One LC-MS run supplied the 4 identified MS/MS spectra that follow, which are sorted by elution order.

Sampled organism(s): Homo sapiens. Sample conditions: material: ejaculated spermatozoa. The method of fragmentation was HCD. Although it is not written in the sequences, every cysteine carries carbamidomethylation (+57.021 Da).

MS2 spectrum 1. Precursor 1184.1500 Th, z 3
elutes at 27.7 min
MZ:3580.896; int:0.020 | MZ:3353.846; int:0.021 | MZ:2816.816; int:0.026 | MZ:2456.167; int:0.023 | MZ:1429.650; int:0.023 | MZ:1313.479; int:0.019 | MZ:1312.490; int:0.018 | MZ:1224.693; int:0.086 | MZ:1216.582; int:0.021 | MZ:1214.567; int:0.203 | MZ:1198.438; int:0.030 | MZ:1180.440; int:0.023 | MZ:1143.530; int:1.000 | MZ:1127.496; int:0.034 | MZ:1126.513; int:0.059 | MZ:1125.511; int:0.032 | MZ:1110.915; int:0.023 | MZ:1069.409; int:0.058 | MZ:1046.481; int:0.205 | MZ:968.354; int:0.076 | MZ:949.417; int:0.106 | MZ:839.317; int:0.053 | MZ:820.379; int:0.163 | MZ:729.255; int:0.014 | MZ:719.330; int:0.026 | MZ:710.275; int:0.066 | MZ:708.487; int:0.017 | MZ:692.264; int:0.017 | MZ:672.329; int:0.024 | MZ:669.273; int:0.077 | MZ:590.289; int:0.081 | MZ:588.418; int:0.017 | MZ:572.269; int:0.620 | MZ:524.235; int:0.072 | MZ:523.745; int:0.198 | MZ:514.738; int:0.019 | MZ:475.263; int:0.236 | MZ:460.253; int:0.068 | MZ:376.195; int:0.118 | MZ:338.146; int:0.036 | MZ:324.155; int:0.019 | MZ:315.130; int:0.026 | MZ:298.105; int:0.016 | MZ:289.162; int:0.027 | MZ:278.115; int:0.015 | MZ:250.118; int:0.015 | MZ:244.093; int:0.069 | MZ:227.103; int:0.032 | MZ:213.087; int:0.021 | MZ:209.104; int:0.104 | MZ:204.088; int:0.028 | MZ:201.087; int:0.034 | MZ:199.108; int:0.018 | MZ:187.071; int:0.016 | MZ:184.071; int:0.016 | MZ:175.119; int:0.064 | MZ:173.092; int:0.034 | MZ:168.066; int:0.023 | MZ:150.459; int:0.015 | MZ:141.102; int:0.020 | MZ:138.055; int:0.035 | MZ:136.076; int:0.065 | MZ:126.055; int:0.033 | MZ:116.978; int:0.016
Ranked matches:
1) AHEGEGEEETENNDSETAENYAPPETEDVSNR as its M+1 isotope (prob. 85%)
2) another sequence or form (prob. 15%)
Formula: C141H209N41O67
Share of listed intensity explained: 84%
Cleavages seen: 18 of 31
Source protein: Sperm acrosome membrane-associated protein 1 (SPACA1, Q9HBV2)
Measured neutral mass: 3549.428 Da (M+1 peak)
Residues the ladder does not order: A1-H2, G4-E7, E11-N12, N13-Y21
Explained peaks:
MZ:3580.896; int:0.020; assignment:? | MZ:3353.846; int:0.021; assignment:? | MZ:2816.816; int:0.026; assignment:? | MZ:2456.167; int:0.023; assignment:? | MZ:1429.650; int:0.023; assignment:? | MZ:1313.479; int:0.019; assignment:? | MZ:1312.490; int:0.018; assignment:b12 | MZ:1224.693; int:0.086; assignment:? | MZ:1216.582; int:0.021; assignment:? | MZ:1214.567; int:0.203; assignment:y11 | MZ:1198.438; int:0.030; assignment:? | MZ:1180.440; int:0.023; assignment:b11-H2O | MZ:1143.530; int:1.000; assignment:y10 | MZ:1127.496; int:0.034; assignment:? | MZ:1126.513; int:0.059; assignment:y10-H2O 13C | MZ:1125.511; int:0.032; assignment:y10-H2O | MZ:1110.915; int:0.023; assignment:? | MZ:1069.409; int:0.058; assignment:b10 | MZ:1046.481; int:0.205; assignment:y9 | MZ:968.354; int:0.076; assignment:b9 | MZ:949.417; int:0.106; assignment:y8 | MZ:839.317; int:0.053; assignment:b8 | MZ:820.379; int:0.163; assignment:y7 | MZ:729.255; int:0.014; assignment:? | MZ:719.330; int:0.026; assignment:y6 | MZ:710.275; int:0.066; assignment:b7 | MZ:708.487; int:0.017; assignment:? | MZ:692.264; int:0.017; assignment:b7-H2O | MZ:672.329; int:0.024; assignment:? | MZ:669.273; int:0.077; assignment:int PPETED | MZ:590.289; int:0.081; assignment:y5 | MZ:588.418; int:0.017; assignment:? | MZ:572.269; int:0.620; assignment:y10++ | MZ:524.235; int:0.072; assignment:? | MZ:523.745; int:0.198; assignment:y9++ | MZ:514.738; int:0.019; assignment:y9-H2O++ | MZ:475.263; int:0.236; assignment:y4 | MZ:460.253; int:0.068; assignment:? | MZ:376.195; int:0.118; assignment:y3 | MZ:338.146; int:0.036; assignment:b3 | MZ:324.155; int:0.019; assignment:int PPE | MZ:315.130; int:0.026; assignment:int AEN | MZ:298.105; int:0.016; assignment:? | MZ:289.162; int:0.027; assignment:y2 | MZ:278.115; int:0.015; assignment:int NY | MZ:250.118; int:0.015; assignment:int NY-CO | MZ:244.093; int:0.069; assignment:int EN | MZ:227.103; int:0.032; assignment:int PE | MZ:213.087; int:0.021; assignment:? | MZ:209.104; int:0.104; assignment:b2 | MZ:204.088; int:0.028; assignment:? | MZ:201.087; int:0.034; assignment:int AE | MZ:199.108; int:0.018; assignment:int PE-CO | MZ:187.071; int:0.016; assignment:int EG | MZ:184.071; int:0.016; assignment:? | MZ:175.119; int:0.064; assignment:y1 | MZ:173.092; int:0.034; assignment:int TA | MZ:168.066; int:0.023; assignment:? | MZ:150.459; int:0.015; assignment:? | MZ:141.102; int:0.020; assignment:? | MZ:138.055; int:0.035; assignment:? | MZ:136.076; int:0.065; assignment:imm Y | MZ:126.055; int:0.033; assignment:? | MZ:116.978; int:0.016; assignment:?

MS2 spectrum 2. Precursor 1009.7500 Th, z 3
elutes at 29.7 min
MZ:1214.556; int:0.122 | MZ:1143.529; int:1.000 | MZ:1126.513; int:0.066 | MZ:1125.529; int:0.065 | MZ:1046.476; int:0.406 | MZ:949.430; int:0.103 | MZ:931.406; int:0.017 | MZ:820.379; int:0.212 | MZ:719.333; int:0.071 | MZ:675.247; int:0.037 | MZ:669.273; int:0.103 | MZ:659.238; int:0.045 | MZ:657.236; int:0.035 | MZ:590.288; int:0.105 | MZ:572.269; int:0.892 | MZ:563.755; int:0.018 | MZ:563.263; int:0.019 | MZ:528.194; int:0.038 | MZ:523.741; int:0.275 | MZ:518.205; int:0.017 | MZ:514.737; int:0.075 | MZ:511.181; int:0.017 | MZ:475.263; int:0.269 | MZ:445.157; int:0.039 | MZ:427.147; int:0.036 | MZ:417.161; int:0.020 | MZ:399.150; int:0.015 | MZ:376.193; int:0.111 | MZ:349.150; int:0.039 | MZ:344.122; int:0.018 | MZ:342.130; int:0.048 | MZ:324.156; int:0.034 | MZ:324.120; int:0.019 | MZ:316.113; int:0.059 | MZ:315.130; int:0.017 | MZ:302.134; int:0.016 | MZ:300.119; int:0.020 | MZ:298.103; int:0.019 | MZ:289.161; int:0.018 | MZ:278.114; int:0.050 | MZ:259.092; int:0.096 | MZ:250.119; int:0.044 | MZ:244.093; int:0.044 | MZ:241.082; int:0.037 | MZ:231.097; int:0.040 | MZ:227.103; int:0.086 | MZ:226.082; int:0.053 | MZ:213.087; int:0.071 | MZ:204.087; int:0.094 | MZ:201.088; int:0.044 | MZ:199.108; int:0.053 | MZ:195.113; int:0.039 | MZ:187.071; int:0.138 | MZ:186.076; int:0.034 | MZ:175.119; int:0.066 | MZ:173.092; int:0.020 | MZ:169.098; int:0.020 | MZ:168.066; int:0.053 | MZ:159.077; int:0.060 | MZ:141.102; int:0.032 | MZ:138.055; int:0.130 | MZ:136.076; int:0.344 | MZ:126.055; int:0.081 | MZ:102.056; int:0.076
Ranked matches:
1) GEEETENNDSETAENYAPPETEDVSNR as its M+1 isotope (prob. 90%)
Formula: C120H180N34O58
Share of listed intensity explained: 91%
Cleavages seen: 15 of 26
Source protein: Sperm acrosome membrane-associated protein 1 (SPACA1, Q9HBV2)
Measured neutral mass: 3026.228 Da (M+1 peak)
Residues the ladder does not order: G1-E2, T5-E6, N7-Y16
Explained peaks:
MZ:1214.556; int:0.122; assignment:y11 | MZ:1143.529; int:1.000; assignment:y10 | MZ:1126.513; int:0.066; assignment:y10-NH3 | MZ:1125.529; int:0.065; assignment:y10-H2O | MZ:1046.476; int:0.406; assignment:y9 | MZ:949.430; int:0.103; assignment:y8 | MZ:931.406; int:0.017; assignment:y8-H2O | MZ:820.379; int:0.212; assignment:y7 | MZ:719.333; int:0.071; assignment:y6 | MZ:675.247; int:0.037; assignment:b6 | MZ:669.273; int:0.103; assignment:int PPETED | MZ:659.238; int:0.045; assignment:? | MZ:657.236; int:0.035; assignment:b6-H2O | MZ:590.288; int:0.105; assignment:y5 | MZ:572.269; int:0.892; assignment:y10++ | MZ:563.755; int:0.018; assignment:y10-NH3++ | MZ:563.263; int:0.019; assignment:y10-H2O++ | MZ:528.194; int:0.038; assignment:b5-H2O | MZ:523.741; int:0.275; assignment:y9++ | MZ:518.205; int:0.017; assignment:? | MZ:514.737; int:0.075; assignment:y9-H2O++ | MZ:511.181; int:0.017; assignment:? | MZ:475.263; int:0.269; assignment:y4 | MZ:445.157; int:0.039; assignment:b4 | MZ:427.147; int:0.036; assignment:b4-H2O | MZ:417.161; int:0.020; assignment:a4 | MZ:399.150; int:0.015; assignment:? | MZ:376.193; int:0.111; assignment:y3 | MZ:349.150; int:0.039; assignment:int NYA | MZ:344.122; int:0.018; assignment:int NND | MZ:342.130; int:0.048; assignment:? | MZ:324.156; int:0.034; assignment:int PPE | MZ:324.120; int:0.019; assignment:? | MZ:316.113; int:0.059; assignment:b3 | MZ:315.130; int:0.017; assignment:int AEN | MZ:302.134; int:0.016; assignment:int ETA | MZ:300.119; int:0.020; assignment:? | MZ:298.103; int:0.019; assignment:b3-H2O | MZ:289.161; int:0.018; assignment:y2 | MZ:278.114; int:0.050; assignment:int NY | MZ:259.092; int:0.096; assignment:int EE | MZ:250.119; int:0.044; assignment:int NY-CO | MZ:244.093; int:0.044; assignment:int EN | MZ:241.082; int:0.037; assignment:int EE-H2O | MZ:231.097; int:0.040; assignment:int ET | MZ:227.103; int:0.086; assignment:int PE | MZ:226.082; int:0.053; assignment:int EN-H2O | MZ:213.087; int:0.071; assignment:int ET-H2O | MZ:204.087; int:0.094; assignment:? | MZ:201.088; int:0.044; assignment:int AE | MZ:199.108; int:0.053; assignment:int PE-CO | MZ:195.113; int:0.039; assignment:int PP | MZ:187.071; int:0.138; assignment:b2 | MZ:186.076; int:0.034; assignment:? | MZ:175.119; int:0.066; assignment:y1 | MZ:173.092; int:0.020; assignment:int TA | MZ:169.098; int:0.020; assignment:int AP | MZ:168.066; int:0.053; assignment:? | MZ:159.077; int:0.060; assignment:a2 | MZ:141.102; int:0.032; assignment:int AP-CO | MZ:138.055; int:0.130; assignment:? | MZ:136.076; int:0.344; assignment:imm Y | MZ:126.055; int:0.081; assignment:? | MZ:102.056; int:0.076; assignment:imm E

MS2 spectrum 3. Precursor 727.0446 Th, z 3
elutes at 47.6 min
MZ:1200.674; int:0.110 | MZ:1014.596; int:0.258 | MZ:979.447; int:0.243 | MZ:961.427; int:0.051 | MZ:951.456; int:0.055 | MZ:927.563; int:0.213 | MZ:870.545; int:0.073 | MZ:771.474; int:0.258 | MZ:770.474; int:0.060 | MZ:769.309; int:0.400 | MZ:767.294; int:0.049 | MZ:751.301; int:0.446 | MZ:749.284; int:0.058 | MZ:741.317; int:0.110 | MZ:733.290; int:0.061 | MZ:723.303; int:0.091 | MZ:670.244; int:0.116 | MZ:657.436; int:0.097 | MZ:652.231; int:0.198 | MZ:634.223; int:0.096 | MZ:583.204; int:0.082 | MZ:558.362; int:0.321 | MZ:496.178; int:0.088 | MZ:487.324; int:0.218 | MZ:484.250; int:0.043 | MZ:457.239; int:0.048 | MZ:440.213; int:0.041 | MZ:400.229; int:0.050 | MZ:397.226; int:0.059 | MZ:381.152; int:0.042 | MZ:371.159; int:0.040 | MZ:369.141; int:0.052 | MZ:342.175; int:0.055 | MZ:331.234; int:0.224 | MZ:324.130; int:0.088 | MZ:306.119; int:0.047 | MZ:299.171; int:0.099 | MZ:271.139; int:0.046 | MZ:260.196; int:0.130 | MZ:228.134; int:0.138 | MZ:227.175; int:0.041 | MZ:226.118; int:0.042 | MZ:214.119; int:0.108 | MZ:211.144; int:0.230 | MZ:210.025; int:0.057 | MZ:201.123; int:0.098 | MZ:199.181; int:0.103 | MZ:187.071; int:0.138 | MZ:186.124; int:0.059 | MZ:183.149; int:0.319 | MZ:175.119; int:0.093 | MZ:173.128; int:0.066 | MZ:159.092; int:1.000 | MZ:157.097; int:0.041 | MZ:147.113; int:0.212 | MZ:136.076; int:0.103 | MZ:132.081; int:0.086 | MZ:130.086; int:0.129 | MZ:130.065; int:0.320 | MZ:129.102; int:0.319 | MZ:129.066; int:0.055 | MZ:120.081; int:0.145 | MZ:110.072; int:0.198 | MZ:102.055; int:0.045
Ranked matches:
1) GEHGDSSVPLWSGVNVAGVALK (prob. 99%)
Formula: C96H151N27O31
Share of listed intensity explained: 78%
Cleavages seen: 17 of 21
Source protein: L-lactate dehydrogenase C chain (LDHC, P07864)
Measured neutral mass: 2178.112 Da
Residues the ladder does not order: G1-E2, P9-L10, G18-V19
Explained peaks:
MZ:1200.674; int:0.110; assignment:y12 | MZ:1014.596; int:0.258; assignment:y11 | MZ:979.447; int:0.243; assignment:b10 | MZ:961.427; int:0.051; assignment:? | MZ:951.456; int:0.055; assignment:b20-H2O++ | MZ:927.563; int:0.213; assignment:y10 | MZ:870.545; int:0.073; assignment:y9 | MZ:771.474; int:0.258; assignment:y8 | MZ:770.474; int:0.060; assignment:? | MZ:769.309; int:0.400; assignment:b8 | MZ:767.294; int:0.049; assignment:? | MZ:751.301; int:0.446; assignment:b8-H2O | MZ:749.284; int:0.058; assignment:? | MZ:741.317; int:0.110; assignment:a8 | MZ:733.290; int:0.061; assignment:? | MZ:723.303; int:0.091; assignment:? | MZ:670.244; int:0.116; assignment:b7 | MZ:657.436; int:0.097; assignment:y7 | MZ:652.231; int:0.198; assignment:b7-H2O | MZ:634.223; int:0.096; assignment:? | MZ:583.204; int:0.082; assignment:? | MZ:558.362; int:0.321; assignment:y6 | MZ:496.178; int:0.088; assignment:b5 | MZ:487.324; int:0.218; assignment:y5 | MZ:484.250; int:0.043; assignment:? | MZ:457.239; int:0.048; assignment:? | MZ:440.213; int:0.041; assignment:? | MZ:400.229; int:0.050; assignment:? | MZ:397.226; int:0.059; assignment:int PLW | MZ:381.152; int:0.042; assignment:b4 | MZ:371.159; int:0.040; assignment:? | MZ:369.141; int:0.052; assignment:? | MZ:342.175; int:0.055; assignment:int NVAG | MZ:331.234; int:0.224; assignment:y3 | MZ:324.130; int:0.088; assignment:b3 | MZ:306.119; int:0.047; assignment:b3-H2O | MZ:299.171; int:0.099; assignment:int AGVA | MZ:271.139; int:0.046; assignment:int GVN | MZ:260.196; int:0.130; assignment:y2 | MZ:228.134; int:0.138; assignment:int VAG | MZ:227.175; int:0.041; assignment:? | MZ:226.118; int:0.042; assignment:? | MZ:214.119; int:0.108; assignment:int VN | MZ:211.144; int:0.230; assignment:int PL | MZ:210.025; int:0.057; assignment:? | MZ:201.123; int:0.098; assignment:? | MZ:199.181; int:0.103; assignment:? | MZ:187.071; int:0.138; assignment:b2 | MZ:186.124; int:0.059; assignment:int VN-CO | MZ:183.149; int:0.319; assignment:int PL-CO | MZ:175.119; int:0.093; assignment:? | MZ:173.128; int:0.066; assignment:? | MZ:159.092; int:1.000; assignment:imm W | MZ:157.097; int:0.041; assignment:int GV | MZ:147.113; int:0.212; assignment:y1 | MZ:136.076; int:0.103; assignment:? | MZ:132.081; int:0.086; assignment:? | MZ:130.086; int:0.129; assignment:y1-NH3 | MZ:130.065; int:0.320; assignment:? | MZ:129.102; int:0.319; assignment:y1-H2O | MZ:129.066; int:0.055; assignment:int AG | MZ:120.081; int:0.145; assignment:? | MZ:110.072; int:0.198; assignment:imm H | MZ:102.055; int:0.045; assignment:imm E

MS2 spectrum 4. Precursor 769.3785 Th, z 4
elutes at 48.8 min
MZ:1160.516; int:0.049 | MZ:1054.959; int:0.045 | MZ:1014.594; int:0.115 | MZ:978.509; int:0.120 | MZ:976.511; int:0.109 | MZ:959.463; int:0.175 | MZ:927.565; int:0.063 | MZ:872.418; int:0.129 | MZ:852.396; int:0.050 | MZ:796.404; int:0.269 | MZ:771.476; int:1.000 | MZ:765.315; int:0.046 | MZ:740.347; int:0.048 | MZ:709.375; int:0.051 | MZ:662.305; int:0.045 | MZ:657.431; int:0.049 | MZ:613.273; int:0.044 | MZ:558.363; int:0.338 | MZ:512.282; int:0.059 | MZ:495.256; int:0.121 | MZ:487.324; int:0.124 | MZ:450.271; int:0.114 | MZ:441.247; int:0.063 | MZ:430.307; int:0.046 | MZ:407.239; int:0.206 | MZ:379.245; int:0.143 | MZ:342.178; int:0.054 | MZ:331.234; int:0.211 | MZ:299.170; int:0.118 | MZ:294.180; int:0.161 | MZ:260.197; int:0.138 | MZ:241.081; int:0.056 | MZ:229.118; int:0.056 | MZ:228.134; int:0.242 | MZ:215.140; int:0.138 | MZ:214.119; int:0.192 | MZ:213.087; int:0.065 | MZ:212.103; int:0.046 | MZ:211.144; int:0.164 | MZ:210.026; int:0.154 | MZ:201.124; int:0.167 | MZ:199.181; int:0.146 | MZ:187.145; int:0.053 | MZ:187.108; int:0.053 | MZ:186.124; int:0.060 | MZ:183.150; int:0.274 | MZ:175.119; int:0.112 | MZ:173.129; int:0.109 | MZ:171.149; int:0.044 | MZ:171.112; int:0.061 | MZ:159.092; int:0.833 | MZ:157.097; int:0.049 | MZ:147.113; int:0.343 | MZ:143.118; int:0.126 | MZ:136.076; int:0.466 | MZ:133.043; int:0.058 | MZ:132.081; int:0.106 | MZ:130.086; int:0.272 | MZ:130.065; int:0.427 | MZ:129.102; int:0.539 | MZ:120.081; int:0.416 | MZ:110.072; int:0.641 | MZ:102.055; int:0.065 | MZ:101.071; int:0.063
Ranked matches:
1) (ac)-SCHGWIIGEHGDSSVPLWSGVNVAGVALK (prob. 90%)
Formula: C137H208N38O41S
Share of listed intensity explained: 49%
Cleavages seen: 10 of 28
Source protein: L-lactate dehydrogenase C chain (LDHC, P07864)
Measured neutral mass: 3073.485 Da
Residues the ladder does not order: S1-W18, G20-V21
Explained peaks:
MZ:1160.516; int:0.049; assignment:? | MZ:1054.959; int:0.045; assignment:? | MZ:1014.594; int:0.115; assignment:y11 | MZ:978.509; int:0.120; assignment:? | MZ:976.511; int:0.109; assignment:? | MZ:959.463; int:0.175; assignment:? | MZ:927.565; int:0.063; assignment:y10 | MZ:872.418; int:0.129; assignment:? | MZ:852.396; int:0.050; assignment:? | MZ:796.404; int:0.269; assignment:? | MZ:771.476; int:1.000; assignment:y8 | MZ:765.315; int:0.046; assignment:b6-H2O | MZ:740.347; int:0.048; assignment:? | MZ:709.375; int:0.051; assignment:? | MZ:662.305; int:0.045; assignment:? | MZ:657.431; int:0.049; assignment:y7 | MZ:613.273; int:0.044; assignment:? | MZ:558.363; int:0.338; assignment:y6 | MZ:512.282; int:0.059; assignment:? | MZ:495.256; int:0.121; assignment:? | MZ:487.324; int:0.124; assignment:y5 | MZ:450.271; int:0.114; assignment:? | MZ:441.247; int:0.063; assignment:? | MZ:430.307; int:0.046; assignment:y4 | MZ:407.239; int:0.206; assignment:? | MZ:379.245; int:0.143; assignment:? | MZ:342.178; int:0.054; assignment:int NVAG | MZ:331.234; int:0.211; assignment:y3 | MZ:299.170; int:0.118; assignment:int AGVA | MZ:294.180; int:0.161; assignment:? | MZ:260.197; int:0.138; assignment:y2 | MZ:241.081; int:0.056; assignment:? | MZ:229.118; int:0.056; assignment:? | MZ:228.134; int:0.242; assignment:int VAG | MZ:215.140; int:0.138; assignment:? | MZ:214.119; int:0.192; assignment:? | MZ:213.087; int:0.065; assignment:? | MZ:212.103; int:0.046; assignment:? | MZ:211.144; int:0.164; assignment:? | MZ:210.026; int:0.154; assignment:? | MZ:201.124; int:0.167; assignment:? | MZ:199.181; int:0.146; assignment:? | MZ:187.145; int:0.053; assignment:? | MZ:187.108; int:0.053; assignment:? | MZ:186.124; int:0.060; assignment:? | MZ:183.150; int:0.274; assignment:? | MZ:175.119; int:0.112; assignment:? | MZ:173.129; int:0.109; assignment:? | MZ:171.149; int:0.044; assignment:? | MZ:171.112; int:0.061; assignment:? | MZ:159.092; int:0.833; assignment:imm W | MZ:157.097; int:0.049; assignment:? | MZ:147.113; int:0.343; assignment:y1 | MZ:143.118; int:0.126; assignment:? | MZ:136.076; int:0.466; assignment:? | MZ:133.043; int:0.058; assignment:imm C(cam) | MZ:132.081; int:0.106; assignment:? | MZ:130.086; int:0.272; assignment:y1-NH3 | MZ:130.065; int:0.427; assignment:? | MZ:129.102; int:0.539; assignment:y1-H2O | MZ:120.081; int:0.416; assignment:? | MZ:110.072; int:0.641; assignment:imm H | MZ:102.055; int:0.065; assignment:a1 | MZ:101.071; int:0.063; assignment:?